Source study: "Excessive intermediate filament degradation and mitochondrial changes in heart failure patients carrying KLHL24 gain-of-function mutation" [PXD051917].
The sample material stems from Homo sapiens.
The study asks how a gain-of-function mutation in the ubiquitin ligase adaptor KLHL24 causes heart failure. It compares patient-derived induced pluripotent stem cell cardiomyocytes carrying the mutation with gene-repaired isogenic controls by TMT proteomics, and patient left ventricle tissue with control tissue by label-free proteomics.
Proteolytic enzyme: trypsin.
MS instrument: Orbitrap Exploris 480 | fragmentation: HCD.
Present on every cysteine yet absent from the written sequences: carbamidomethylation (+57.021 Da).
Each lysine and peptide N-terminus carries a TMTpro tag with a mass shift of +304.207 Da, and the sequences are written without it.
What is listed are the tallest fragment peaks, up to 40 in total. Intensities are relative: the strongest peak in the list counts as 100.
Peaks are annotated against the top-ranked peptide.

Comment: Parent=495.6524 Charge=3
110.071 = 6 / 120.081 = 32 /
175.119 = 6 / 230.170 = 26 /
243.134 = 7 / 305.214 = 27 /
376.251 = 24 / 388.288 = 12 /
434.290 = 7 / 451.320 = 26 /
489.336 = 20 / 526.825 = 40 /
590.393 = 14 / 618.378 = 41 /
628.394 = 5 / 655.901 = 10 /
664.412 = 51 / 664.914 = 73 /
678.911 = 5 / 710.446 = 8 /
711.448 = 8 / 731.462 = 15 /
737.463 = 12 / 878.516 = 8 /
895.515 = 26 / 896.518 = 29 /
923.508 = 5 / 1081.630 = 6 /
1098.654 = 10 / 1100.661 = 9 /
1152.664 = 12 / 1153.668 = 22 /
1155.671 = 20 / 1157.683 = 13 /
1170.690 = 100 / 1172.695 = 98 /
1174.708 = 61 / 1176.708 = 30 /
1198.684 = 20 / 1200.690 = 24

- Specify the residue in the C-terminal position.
  The residue is lysine (K).

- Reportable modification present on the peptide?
  Negative.

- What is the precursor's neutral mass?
  The expression (m/z − 1.00728) × 3 evaluates to 1483.935 Da.

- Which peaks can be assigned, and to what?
  451.320: y1; 434.290: y4^2; 376.251: b1; 489.336: b2; 618.378: b3; 731.462: b4; 737.463: y3-NH3; 120.081: immonium F; 305.214: intact tag

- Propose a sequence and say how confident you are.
  ALELFRK (confident, 99%)

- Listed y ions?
  y1 and y4.

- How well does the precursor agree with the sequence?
  m/z (calc) = 495.6530; error = -1.2 ppm.